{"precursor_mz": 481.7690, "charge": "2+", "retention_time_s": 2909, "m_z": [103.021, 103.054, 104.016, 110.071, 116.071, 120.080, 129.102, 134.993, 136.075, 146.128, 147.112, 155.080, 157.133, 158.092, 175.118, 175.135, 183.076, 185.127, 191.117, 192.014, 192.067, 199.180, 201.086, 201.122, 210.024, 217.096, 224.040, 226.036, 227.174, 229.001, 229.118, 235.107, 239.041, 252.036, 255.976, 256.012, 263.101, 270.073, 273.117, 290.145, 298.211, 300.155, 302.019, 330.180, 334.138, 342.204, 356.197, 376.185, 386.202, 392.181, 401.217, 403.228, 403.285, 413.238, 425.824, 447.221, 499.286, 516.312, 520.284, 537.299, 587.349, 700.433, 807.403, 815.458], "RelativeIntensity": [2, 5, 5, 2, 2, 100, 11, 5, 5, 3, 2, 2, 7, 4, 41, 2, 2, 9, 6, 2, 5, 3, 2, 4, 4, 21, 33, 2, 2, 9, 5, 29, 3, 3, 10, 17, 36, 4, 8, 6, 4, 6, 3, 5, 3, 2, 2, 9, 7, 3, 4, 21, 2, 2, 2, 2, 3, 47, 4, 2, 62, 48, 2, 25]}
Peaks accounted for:
ion	m/z
Imm-F	120.08
y5	587.35
y6	700.43
y4	516.31
y1	175.12
b2	263.10
a2	235.11
y7	815.46
y3	403.23
b3	376.19
LA internal	185.13
y2-NH3	273.12
y3-NH3	386.20
LA-CO internal	157.13
y2	290.15
DLA internal	300.16
DL internal	229.12
LAL internal	298.21
y1-NH3	158.09
DL-CO internal	201.12
LL-CO internal	199.18
y4-NH3	499.29
LL internal	227.17
b4	447.22
DLAL internal	413.24
y6-NH3(2+)	342.20
ID: FDLALLDR (firm, 99%)
Modifications: none | Molecular formula: C44H71N11O13 | Explained intensity: 71% | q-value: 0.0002 | Observed mass: 961.523 Da | Order not shown by the fragments: none

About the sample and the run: Proteolysis: trypsin. Source instrument: Q Exactive HF.